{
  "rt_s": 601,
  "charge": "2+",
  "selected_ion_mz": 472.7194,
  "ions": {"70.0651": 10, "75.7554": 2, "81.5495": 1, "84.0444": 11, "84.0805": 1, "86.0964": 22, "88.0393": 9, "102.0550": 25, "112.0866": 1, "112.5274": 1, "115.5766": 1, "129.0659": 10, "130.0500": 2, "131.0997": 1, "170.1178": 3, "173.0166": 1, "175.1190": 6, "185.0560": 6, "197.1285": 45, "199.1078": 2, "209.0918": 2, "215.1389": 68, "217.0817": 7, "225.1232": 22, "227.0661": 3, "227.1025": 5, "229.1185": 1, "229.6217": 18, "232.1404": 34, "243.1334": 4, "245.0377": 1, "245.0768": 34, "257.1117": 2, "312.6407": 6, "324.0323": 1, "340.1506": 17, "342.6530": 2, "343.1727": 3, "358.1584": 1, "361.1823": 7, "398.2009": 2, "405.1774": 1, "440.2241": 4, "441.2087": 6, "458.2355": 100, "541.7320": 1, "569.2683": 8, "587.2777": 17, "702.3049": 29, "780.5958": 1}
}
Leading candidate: EIDEPEGR, 0.99
Modifications: none
Formula: C38H61N11O17
Calculated mass: 943.4247 Da
Mass error: -0.5 ppm
Observed mass: 943.424 Da
Stretches of unproven order: E1-I2
Annotated peaks:
175.1190,y1 +R
232.1404,y2 +G
361.1823,y3 +E
458.2355,y4 +P
229.6217,y4^2+
587.2777,y5 +E
702.3049,y6 +D
243.1334,b2 +EI
358.1584,b3 +D
343.1727,y3-H2O
440.2241,y4-H2O
441.2087,y4-NH3
569.2683,y5-H2O
342.6530,y6-H2O^2+
225.1232,b2-H2O
340.1506,b3-H2O
102.0550,a1
215.1389,a2
199.1078,int EP-CO
209.0918,int EP-H2O
217.0817,int DE-CO
227.0661,int DE-H2O
227.1025,int EP
229.1185,int ID
245.0768,int DE
70.0651,P immonium
84.0444,E-H2O immonium
86.0964,L/I immonium
88.0393,D immonium
112.0866,R-NH3 immonium

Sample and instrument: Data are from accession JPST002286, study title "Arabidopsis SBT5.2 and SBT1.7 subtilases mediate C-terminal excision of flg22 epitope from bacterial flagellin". Sample conditions: organism: Arabidopsis thaliana; strain: Columbia; material: native 2D gel piece of submerged culture medium; genotype: wild type; medium: B5 liquid medium with 1% sucrose; extract: in-gel Lys-C/trypsin digest. Digestion enzyme: trypsin. Peptides were fragmented with HCD and the spectra were recorded on Q Exactive.